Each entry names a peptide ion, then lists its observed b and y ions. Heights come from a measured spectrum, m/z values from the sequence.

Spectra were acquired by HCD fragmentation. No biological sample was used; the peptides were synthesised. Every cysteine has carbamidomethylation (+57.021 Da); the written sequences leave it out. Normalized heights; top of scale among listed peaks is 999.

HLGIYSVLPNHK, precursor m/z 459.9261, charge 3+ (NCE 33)
147.113 : 58 y1
248.137 : 110 y4(2+)
251.150 : 281 b2
284.172 : 296 y2
292.663 : 5 b5(2+)
304.679 : 60 y5(2+)
308.172 : 151 b3
336.179 : 38 b6(2+)
397.730 : 6 y7(2+)
398.215 : 126 y3
421.256 : 477 b4
495.267 : 999 y4
584.319 : 265 b5
608.352 : 292 y5
671.351 : 350 b6
707.420 : 72 y6
770.420 : 176 b7
794.452 : 106 y7
883.504 : 8 b8
957.515 : 16 y8

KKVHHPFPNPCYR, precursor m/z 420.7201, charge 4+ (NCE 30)
129.102 : 270 b2(2+)
175.119 : 138 y1
257.197 : 17 b2
292.173 : 17 b7(3+)
298.136 : 999 y4(2+)
315.695 : 52 b5(2+)
324.524 : 14 b8(3+)
338.182 : 320 y2
356.266 : 11 b3
362.538 : 17 b9(3+)
364.222 : 61 b6(2+)
394.889 : 26 b10(3+)
403.684 : 30 y6(2+)
437.756 : 781 b7(2+)
486.282 : 160 b8(2+)
493.325 : 41 b4
498.213 : 521 y3
543.304 : 386 b9(2+)
595.266 : 623 y4
630.383 : 111 b5
709.309 : 15 y5
727.436 : 16 b6
806.361 : 12 y6
874.505 : 81 b7

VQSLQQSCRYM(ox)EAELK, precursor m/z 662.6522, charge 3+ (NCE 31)
147.113 : 75 y1
228.134 : 304 b2
260.197 : 138 y2
315.166 : 66 b3
389.239 : 18 y3
460.277 : 34 y4
528.263 : 8 y8(2+)
556.309 : 4 b5
589.319 : 14 y5
608.278 : 28 y9(2+)
651.794 : 101 y10(2+)
715.824 : 124 y11(2+)
779.853 : 171 y12(2+)
836.395 : 145 y13(2+)
879.911 : 999 y14(2+)
943.940 : 125 y15(2+)
1302.582 : 6 y10

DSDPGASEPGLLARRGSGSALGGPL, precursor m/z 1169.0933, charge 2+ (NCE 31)
229.155 : 10 y2
286.176 : 2 y3
343.198 : 2 y4
456.282 : 3 y5
472.167 : 1 b5
543.205 : 3 b6
630.237 : 2 b7
712.920 : 1 y15(2+)
759.279 : 4 b8
761.884 : 1 b15(2+)
789.957 : 103 y17(2+)
815.426 : 3 y10
854.479 : 5 y18(2+)
862.422 : 1 b18(2+)
897.995 : 3 y19(2+)
933.513 : 3 y20(2+)
962.024 : 2 y21(2+)
971.527 : 3 y11
997.998 : 2 b21(2+)
1010.550 : 999 y22(2+)
1026.509 : 2 b22(2+)
1055.020 : 5 b23(2+)
1068.064 : 7 y23(2+)
1103.546 : 3 b24(2+)
1111.580 : 98 y24(2+)

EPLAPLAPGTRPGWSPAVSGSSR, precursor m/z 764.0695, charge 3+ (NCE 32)
175.119 : 25 y1
227.103 : 20 b2
262.151 : 2 y2
340.187 : 30 b3
349.183 : 3 y3
380.701 : 9 y8(2+)
406.204 : 5 y4
411.224 : 63 b4
493.237 : 15 y5
508.277 : 3 b5
592.305 : 10 y6
621.361 : 4 b6
663.342 : 4 y7
672.344 : 3 y13(2+)
692.398 : 7 b7
722.868 : 4 y14(2+)
751.379 : 19 y15(2+)
760.395 : 26 y8
799.905 : 529 y16(2+)
835.424 : 264 y17(2+)
847.427 : 10 y9
891.966 : 80 y18(2+)
940.492 : 999 y19(2+)
976.011 : 128 y20(2+)
1032.553 : 52 y21(2+)
1090.528 : 3 y11
1187.580 : 37 y12

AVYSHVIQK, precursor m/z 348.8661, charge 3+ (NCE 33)
147.113 : 993 y1
171.113 : 404 b2
244.166 : 34 y4(2+)
275.171 : 589 y2
312.695 : 956 y5(2+)
356.211 : 745 y6(2+)
388.255 : 999 y3
437.743 : 260 y7(2+)
487.324 : 923 y4
624.383 : 469 y5
711.415 : 639 y6
874.478 : 105 y7

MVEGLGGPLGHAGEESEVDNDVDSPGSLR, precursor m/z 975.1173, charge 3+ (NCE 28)
175.119 : 76 y1
231.116 : 512 b2
288.203 : 51 y2
360.159 : 182 b3
417.180 : 220 b4
529.309 : 460 y5
530.257 : 148 y10(2+)
530.264 : 148 b5
587.286 : 62 b6
616.341 : 709 y6
637.305 : 53 y12(2+)
701.826 : 51 y13(2+)
731.368 : 739 y7
825.875 : 192 b17(2+)
830.437 : 495 y8
875.409 : 69 b18(2+)
932.923 : 57 b19(2+)
945.464 : 245 y9
1006.943 : 77 y19(2+)
1035.454 : 200 y20(2+)
1047.458 : 115 b21(2+)
1048.524 : 77 b11
1059.506 : 316 y10
1119.562 : 52 b12
1140.522 : 216 y22(2+)
1169.033 : 193 y23(2+)
1174.533 : 487 y11
1176.583 : 95 b13
1197.544 : 823 y24(2+)
1198.021 : 999 b24(2+)
1254.086 : 82 y25(2+)
1273.602 : 232 y12
1282.597 : 370 y26(2+)
1347.118 : 428 y27(2+)
1434.668 : 95 b15
1489.677 : 76 y14